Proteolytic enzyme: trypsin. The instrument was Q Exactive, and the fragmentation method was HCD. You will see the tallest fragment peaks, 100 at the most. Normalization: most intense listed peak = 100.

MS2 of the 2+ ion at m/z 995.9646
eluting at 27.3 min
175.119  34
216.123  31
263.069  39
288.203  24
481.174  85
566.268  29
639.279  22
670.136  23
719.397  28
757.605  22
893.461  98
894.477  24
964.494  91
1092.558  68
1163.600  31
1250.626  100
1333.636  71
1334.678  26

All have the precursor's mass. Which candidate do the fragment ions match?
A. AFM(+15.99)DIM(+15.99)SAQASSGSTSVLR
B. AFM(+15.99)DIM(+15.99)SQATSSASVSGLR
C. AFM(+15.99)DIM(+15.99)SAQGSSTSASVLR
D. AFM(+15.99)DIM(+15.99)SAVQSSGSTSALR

It's A: AFM(+15.99)DIM(+15.99)SAQASSGSTSVLR. The number of matched b and y ions is 9 for A, 6 for B, 7 for C and 6 for D.

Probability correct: 99%
What each peak is: {"y1": 175.119, "int. M(+15.99)D": 263.069, "y2": 288.203, "b4": 481.174, "y7": 719.397, "y9": 893.461, "y10": 964.494, "y11": 1092.558, "y12": 1163.600, "y13": 1250.626}